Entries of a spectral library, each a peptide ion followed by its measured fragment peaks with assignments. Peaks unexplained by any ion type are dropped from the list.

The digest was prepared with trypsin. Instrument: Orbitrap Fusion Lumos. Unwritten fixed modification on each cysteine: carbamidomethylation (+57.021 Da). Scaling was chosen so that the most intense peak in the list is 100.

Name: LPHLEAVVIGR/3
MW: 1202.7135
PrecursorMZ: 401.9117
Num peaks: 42
102.055 2 Imm-E
110.071 15 Imm-H
143.117 8 internal AV-CO
158.092 8 y1-NH3
171.112 3 internal AV
171.149 3 internal VV-CO
175.119 29 y1
185.165 14 internal VI-CO
199.144 2 internal VV
207.124 3 internal PH-CO
213.159 4 internal VI
215.114 17 y2-NH3
223.155 8 internal HL-CO
232.140 39 y2
235.118 30 internal PH
251.149 17 internal HL
314.169 7 internal LEA
328.198 9 y3-NH3
330.192 7 b3-H2O
345.224 100 y3
348.202 18 b3
362.182 8 internal HLE-H2O
380.194 6 internal HLE
433.291 4 a4
444.292 86 y4
451.228 15 internal HLEA
461.285 4 b4
477.245 13 internal PHLE
543.358 8 y5
548.281 21 internal PHLEA
562.332 3 a5
572.317 2 b5-H2O
590.330 15 b5
614.400 5 y6
633.374 15 a6
647.350 12 internal PHLEAV
661.365 38 b6
732.438 9 a7
743.438 8 y7
760.432 16 b7
856.525 15 y8
993.579 7 y9
P(correct): 0.99

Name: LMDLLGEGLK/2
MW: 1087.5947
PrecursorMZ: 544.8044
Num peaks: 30
104.053 3 Imm-M
129.102 3 y1-H2O
130.086 2 y1-NH3
147.113 5 y1
201.123 3 internal DL-CO
217.137 57 a2
227.175 1 internal LL
229.118 3 internal DL
244.093 3 internal GEG
245.132 10 b2
247.074 4 internal MD
260.196 3 y2
284.197 1 internal LLG
300.155 1 internal LGE
317.218 17 y3
342.201 4 internal DLL
357.177 4 internal LGEG
360.158 28 b3
399.223 2 internal DLLG
445.247 3 a4
446.260 5 y4
473.243 3 b4
503.282 36 y5
598.354 1 y6-H2O
616.366 31 y6
729.450 23 y7
826.463 4 y8-H2O
844.476 100 y8
957.506 2 y9-H2O
975.516 32 y9
P(correct): 0.99

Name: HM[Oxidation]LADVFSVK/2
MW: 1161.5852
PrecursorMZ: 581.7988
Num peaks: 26
110.071 99 Imm-H
120.081 24 Imm-F
129.102 36 y1-H2O
130.086 23 y1-NH3
147.113 47 y1
221.103 34 b2-CH4SO
246.181 17 y2
285.101 34 b2
333.213 24 y3
480.278 20 y4
520.249 17 b5-CH4SO
579.350 23 y5
584.248 25 b5
619.317 19 b6-CH4SO
683.317 45 b6
694.370 10 y6
747.397 11 y7-H2O
765.416 20 y7
830.382 15 b7
853.415 20 b8-CH4SO
878.497 64 y8
899.408 28 b8-H2O
917.416 16 b8
961.532 53 y9-CH4SO
1025.530 28 y9
1162.593 100 prec
P(correct): 0.99

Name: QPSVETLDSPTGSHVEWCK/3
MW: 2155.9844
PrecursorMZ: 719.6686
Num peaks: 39
110.071 12 Imm-H
129.102 18 y1-H2O
130.086 8 y1-NH3
147.113 14 y1
159.092 7 Imm-W
159.113 49 internal SV-CO
187.107 12 internal SV
208.108 19 b2-H2O
209.092 15 b2-NH3
229.118 12 internal VE
296.123 15 b3-NH3
307.143 30 y2
330.166 10 internal VET
395.192 17 b4-NH3
417.197 6 internal SVET
493.222 24 y3
523.248 11 b5-H2O
579.286 7 internal PTGSHV
604.253 6 y4-H2O
622.264 25 y4
624.294 17 b6-H2O
721.333 23 y5
737.384 6 b7-H2O
852.409 41 b8-H2O
858.392 27 y6
864.389 6 y15-H2O^2
939.442 26 b9-H2O
945.422 14 y7
1002.445 37 y8
1103.492 30 y9
1182.529 12 y10-H2O
1200.545 100 y10
1281.597 9 b13-H2O
1287.576 62 y11
1402.600 41 y12
1515.689 8 y13
1616.736 15 y14
1646.764 20 b16-H2O
1745.776 7 y15
P(correct): 0.99

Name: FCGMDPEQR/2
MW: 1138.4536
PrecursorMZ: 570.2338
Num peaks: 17
120.081 41 Imm-F
133.042 4 Imm-C(cam)
175.119 12 y1
218.058 5 internal CG
280.110 7 a2
286.150 2 y2-NH3
303.178 11 y2
308.106 10 b2
349.100 6 internal CGM
365.127 12 b3
464.125 5 internal CGMD
512.248 7 y4-NH3
529.272 100 y4
644.295 11 y5
775.339 6 y6
832.359 66 y7
992.385 13 y8
P(correct): 0.99

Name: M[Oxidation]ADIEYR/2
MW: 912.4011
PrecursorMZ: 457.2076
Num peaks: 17
136.076 6 Imm-Y
155.081 8 b2-CH4SO
158.092 14 y1-NH3
175.119 58 y1
191.085 56 a2
219.079 23 b2
270.108 12 b3-CH4SO
321.155 17 y2-NH3
334.106 15 b3
338.181 100 y2
448.692 5 prec-NH3^2
449.213 10 y3-H2O
467.224 60 y3
580.308 81 y4
678.308 5 y5-NH3
695.335 90 y5
766.370 49 y6
P(correct): 0.99